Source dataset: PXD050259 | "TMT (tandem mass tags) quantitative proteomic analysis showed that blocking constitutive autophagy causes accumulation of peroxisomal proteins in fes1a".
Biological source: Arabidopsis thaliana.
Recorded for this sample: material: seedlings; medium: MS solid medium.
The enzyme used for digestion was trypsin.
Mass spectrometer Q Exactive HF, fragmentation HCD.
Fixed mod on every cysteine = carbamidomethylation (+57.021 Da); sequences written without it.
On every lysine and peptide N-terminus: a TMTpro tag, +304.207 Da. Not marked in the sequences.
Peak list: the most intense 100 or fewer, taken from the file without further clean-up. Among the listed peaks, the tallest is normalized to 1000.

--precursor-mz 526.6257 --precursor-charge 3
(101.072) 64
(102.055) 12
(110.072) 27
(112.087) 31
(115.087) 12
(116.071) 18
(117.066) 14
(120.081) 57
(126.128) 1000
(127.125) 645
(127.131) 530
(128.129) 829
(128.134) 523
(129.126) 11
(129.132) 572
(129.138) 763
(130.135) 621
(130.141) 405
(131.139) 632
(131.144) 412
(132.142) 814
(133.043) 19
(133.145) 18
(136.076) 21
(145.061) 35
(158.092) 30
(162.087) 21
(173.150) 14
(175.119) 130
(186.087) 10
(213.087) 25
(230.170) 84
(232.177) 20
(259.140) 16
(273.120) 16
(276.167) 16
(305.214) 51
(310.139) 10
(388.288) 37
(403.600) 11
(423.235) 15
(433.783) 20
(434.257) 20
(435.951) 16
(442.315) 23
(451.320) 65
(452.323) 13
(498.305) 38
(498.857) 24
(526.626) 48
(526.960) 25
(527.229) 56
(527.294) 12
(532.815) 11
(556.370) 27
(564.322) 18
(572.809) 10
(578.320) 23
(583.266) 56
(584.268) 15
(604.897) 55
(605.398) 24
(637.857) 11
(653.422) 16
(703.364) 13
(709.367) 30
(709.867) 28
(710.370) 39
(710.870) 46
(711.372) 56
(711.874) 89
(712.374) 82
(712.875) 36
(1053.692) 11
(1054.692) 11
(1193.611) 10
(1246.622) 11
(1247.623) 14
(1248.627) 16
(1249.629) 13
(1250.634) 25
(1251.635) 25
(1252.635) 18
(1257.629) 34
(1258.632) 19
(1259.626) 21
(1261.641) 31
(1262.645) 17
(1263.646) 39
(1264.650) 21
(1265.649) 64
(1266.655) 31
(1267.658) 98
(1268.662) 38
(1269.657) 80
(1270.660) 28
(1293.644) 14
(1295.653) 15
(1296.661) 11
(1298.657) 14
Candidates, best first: {"EKECFTR": "99%"}
Modified residues: only the fixed ones
Elemental formula: C56[13C]14H114N14[15N]4O20S
Monoisotopic mass: 1576.8529 Da
Mass error: +1.5 ppm
Intensity explained: 81%
Order not fixed by the main ion series: none
Peak assignments:
126.128 reporter
128.129 reporter
132.142 reporter
129.138 reporter
127.125 reporter
131.139 reporter
130.135 reporter
129.132 reporter
127.131 reporter
128.134 reporter
131.144 reporter
130.141 reporter
175.119 y1
120.081 immonium F
583.266 y4
305.214 whole tag
526.626 parent³⁺
498.305 b3²⁺
112.087 immonium R-NH3
158.092 y1-NH3
526.960 parent³⁺ M+1
578.320 b4²⁺
433.783 b2²⁺
434.257 b1
133.043 immonium C(cam)
133.145 reporter
259.140 y2-NH3
276.167 y2
423.235 y3
584.268 y4 M+1
527.294 parent³⁺ M+2
102.055 immonium E
129.126 reporter
572.809 y6²⁺